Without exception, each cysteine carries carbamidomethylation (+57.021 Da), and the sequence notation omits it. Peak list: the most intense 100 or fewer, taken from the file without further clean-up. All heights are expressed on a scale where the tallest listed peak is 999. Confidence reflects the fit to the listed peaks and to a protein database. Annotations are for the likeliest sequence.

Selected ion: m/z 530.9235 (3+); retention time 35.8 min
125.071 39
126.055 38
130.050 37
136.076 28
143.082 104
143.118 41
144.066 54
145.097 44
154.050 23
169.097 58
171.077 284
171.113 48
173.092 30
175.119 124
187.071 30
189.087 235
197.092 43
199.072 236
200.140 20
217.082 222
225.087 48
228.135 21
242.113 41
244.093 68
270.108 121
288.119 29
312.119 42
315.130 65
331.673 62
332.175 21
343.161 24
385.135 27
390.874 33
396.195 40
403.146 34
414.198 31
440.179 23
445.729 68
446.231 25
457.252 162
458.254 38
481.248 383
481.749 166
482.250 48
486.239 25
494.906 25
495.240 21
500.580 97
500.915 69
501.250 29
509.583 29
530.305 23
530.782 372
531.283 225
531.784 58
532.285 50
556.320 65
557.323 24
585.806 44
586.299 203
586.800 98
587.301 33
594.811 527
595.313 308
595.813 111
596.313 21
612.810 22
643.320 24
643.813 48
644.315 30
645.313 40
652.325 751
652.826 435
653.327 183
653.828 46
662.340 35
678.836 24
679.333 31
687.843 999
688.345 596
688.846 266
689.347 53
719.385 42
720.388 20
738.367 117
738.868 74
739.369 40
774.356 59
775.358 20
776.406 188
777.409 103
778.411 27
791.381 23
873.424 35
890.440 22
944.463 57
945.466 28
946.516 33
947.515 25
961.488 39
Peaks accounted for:
143.118 int. VA-CO
145.097 int. TA-CO
171.113 int. VA
173.092 int. TA
175.119 y1+
187.071 int. AD
189.087 a2+
199.072 b2-H2O+
200.140 int. QV-CO
217.082 b2+
228.135 int. QV
244.093 int. DQ
270.108 b3-H2O+
288.119 b3+
315.130 int. ADQ
331.673 y5++
332.175 y5++ isotope
343.161 int. DQV
385.135 b4-H2O+
396.195 y6++
403.146 b4+
414.198 int. ADQV
445.729 y7++
446.231 y7++ isotope
481.248 y8++
481.749 y8++ isotope
482.250 y8++ 2nd isotope
585.806 y10-H2O++
586.299 y10-NH3++
586.800 y10-NH3++ isotope
587.301 y10-NH3++ 2nd isotope
594.811 y10++
595.313 y10++ isotope
595.813 y10++ 2nd isotope
596.313 y10++ 3rd isotope
643.320 y11-H2O++
643.813 y11-NH3++
644.315 y11-NH3++ isotope
645.313 y5-NH3+
652.325 y11++
652.826 y11++ isotope
653.327 y11++ 2nd isotope
653.828 y11++ 3rd isotope
662.340 y5+
678.836 y12-H2O++
679.333 y12-NH3++
687.843 y12++
688.345 y12++ isotope
688.846 y12++ 2nd isotope
689.347 y12++ 3rd isotope
738.367 y13++
738.868 y13++ isotope
739.369 y13++ 2nd isotope
774.356 y6-NH3+
775.358 y6-NH3+ isotope
791.381 y6+
873.424 y7-NH3+
944.463 y8-NH3+
945.466 y8-NH3+ isotope
961.488 y8+
Peptide call: N(+0.98)TADQVAVEAMRER (0.99)
PTMs: deamidation on N1
Formula: C63H107N21O25S
Monoisotopic mass: 1589.7468 Da
Precursor mass error: +1.2 ppm
Explained intensity: 74%
Bond coverage: 9 of 13
From protein: D-fructose 1,6-bisphosphatase class 2/sedoheptulose 1,7-bisphosphatase (slr2094, P73922)
Organism: Synechocystis sp.
Observed mass: 1589.749 Da
Order not fixed by the main ion series: Q5-V6, A10-E13

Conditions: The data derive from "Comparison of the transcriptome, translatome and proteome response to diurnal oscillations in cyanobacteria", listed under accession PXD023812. The sample analysed here came from Synechocystis sp. PCC 6803 substr. GT-I. Conditions of this sample: strain: PCC 6803 substrain GT-I; material: cells; medium: BG-11; setting: turbidostat photobioreactor, artificial day-night light regime, 7% CO2. Peptides were generated by digestion with trypsin. Fragment spectra were generated by HCD and measured on Q Exactive HF.